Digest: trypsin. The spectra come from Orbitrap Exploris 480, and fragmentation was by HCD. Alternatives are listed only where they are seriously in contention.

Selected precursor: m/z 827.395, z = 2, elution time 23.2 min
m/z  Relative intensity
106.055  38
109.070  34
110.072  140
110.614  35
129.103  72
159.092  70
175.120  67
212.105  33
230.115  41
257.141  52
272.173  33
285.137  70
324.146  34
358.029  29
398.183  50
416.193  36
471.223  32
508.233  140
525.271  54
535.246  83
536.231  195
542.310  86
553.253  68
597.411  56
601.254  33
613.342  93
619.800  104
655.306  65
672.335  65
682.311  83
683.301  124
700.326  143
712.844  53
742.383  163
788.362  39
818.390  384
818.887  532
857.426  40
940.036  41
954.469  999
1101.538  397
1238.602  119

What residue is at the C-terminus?
Arginine, R.

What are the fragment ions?
175.120 y1, 542.310 y5, 613.342 y6, 742.383 y7, 857.426 y8, 954.469 y9, 1101.538 y10, 1238.602 y11, 619.800 y11^2, 712.844 y12^2, 230.115 b2, 416.193 b3, 553.253 b4, 700.326 b5, 525.271 y5-17, 212.105 b2-18, 398.183 b3-18, 535.246 b4-18, 536.231 b4-17, 682.311 b5-18, 683.301 b5-17, 818.390 p-18^2, 818.887 p-17^2, 257.141 internal-HF-28, 285.137 internal-HF, 324.146 internal-WH, 110.072 Imm-H, 159.092 Imm-W

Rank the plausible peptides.
#1 QTWHFPDEAPAAQR, confident, 99%

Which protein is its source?
L-lactate permease (C3Y92_09490, A0A4V0YQT7, Solidesulfovibrio carbinolicus), residues 272 to 285.

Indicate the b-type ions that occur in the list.
b2, b3, b4 and b5.